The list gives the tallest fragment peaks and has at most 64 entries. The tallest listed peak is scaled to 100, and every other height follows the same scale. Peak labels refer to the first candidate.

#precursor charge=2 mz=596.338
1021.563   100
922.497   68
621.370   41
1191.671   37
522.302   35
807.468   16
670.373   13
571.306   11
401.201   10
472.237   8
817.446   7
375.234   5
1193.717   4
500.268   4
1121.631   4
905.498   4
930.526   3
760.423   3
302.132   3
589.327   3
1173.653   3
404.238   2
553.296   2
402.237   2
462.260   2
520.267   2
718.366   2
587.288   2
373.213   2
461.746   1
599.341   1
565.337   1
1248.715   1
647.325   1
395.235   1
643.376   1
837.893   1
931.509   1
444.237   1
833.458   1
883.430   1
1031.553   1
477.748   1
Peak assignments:
y8	1021.563
y7	922.497
y5	621.370
prec	1191.671
y4	522.302
y6	807.468
b6	670.373
b5	571.306
internal VDK(+58.01)	401.201
b7	817.446
y3	375.234
internal VVDK(+58.01)	500.268
b8	930.526
internal DK(+58.01)	302.132
y6(2+)	404.238
b5-H2O	553.296
y6-H2O(2+)	395.235
Possible identities:
- AVVDK(+58.01)VFLSR 75%

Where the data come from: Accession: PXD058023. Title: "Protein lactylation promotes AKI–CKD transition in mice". The sample under study is from Mus musculus. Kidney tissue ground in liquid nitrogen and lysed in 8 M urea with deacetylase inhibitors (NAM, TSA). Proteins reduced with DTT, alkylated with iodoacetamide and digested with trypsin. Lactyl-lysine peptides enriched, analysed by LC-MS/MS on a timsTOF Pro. Sample conditions: material: kidney. enzyme=trypsin. The mass spectrometer was timsTOF Pro. Fragment m/z values are singly charged equivalents where a charge could be assigned, and as recorded otherwise.